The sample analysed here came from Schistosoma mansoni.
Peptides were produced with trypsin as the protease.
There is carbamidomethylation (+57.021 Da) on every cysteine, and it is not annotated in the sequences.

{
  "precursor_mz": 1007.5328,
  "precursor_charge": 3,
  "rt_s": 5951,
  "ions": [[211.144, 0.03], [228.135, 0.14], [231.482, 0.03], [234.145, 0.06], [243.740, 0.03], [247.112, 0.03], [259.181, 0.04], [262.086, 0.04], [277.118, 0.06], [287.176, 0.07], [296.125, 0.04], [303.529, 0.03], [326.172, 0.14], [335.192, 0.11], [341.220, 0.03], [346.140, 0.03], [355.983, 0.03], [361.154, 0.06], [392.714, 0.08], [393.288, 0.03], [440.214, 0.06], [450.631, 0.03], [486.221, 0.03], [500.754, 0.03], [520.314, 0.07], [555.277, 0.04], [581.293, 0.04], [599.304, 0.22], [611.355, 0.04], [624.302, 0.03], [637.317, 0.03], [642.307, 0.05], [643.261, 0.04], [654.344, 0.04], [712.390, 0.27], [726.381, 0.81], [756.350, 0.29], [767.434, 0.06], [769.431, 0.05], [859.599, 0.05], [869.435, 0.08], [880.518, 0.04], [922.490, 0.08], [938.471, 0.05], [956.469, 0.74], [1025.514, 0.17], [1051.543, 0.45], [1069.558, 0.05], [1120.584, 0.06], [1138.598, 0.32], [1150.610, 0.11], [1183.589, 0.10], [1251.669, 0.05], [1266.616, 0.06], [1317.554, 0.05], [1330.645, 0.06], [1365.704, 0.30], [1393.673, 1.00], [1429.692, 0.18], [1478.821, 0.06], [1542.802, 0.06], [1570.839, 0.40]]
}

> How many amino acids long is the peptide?
The peptide has 28 residues.

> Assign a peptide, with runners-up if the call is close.
IPTASELPESIINLIVM(+15.99)NISINSGYTSK 99%

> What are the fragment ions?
{"b2": 211.144, "int(IN)": 228.135, "y2": 234.145, "int(VM(+15.99))": 247.112, "int(M(+15.99)N)": 262.086, "y3": 335.192, "int(IIN)": 341.220, "int(VM(+15.99)N)": 361.154, "int(PTASE)": 486.221, "y5": 555.277, "b6-H2O": 581.293, "b6": 599.304, "y6-H2O": 624.302, "y6": 642.307, "int(PESIIN)": 654.344, "b7": 712.390, "y7": 756.350, "y8": 869.435, "b9": 938.471, "y9": 956.469, "b10": 1025.514, "y10-H2O": 1051.543, "y10": 1069.558, "b11-H2O": 1120.584, "b11": 1138.598, "y11": 1183.589, "b12": 1251.669, "y12": 1330.645, "b13": 1365.704, "y13": 1429.692, "b14": 1478.821, "y14": 1542.802}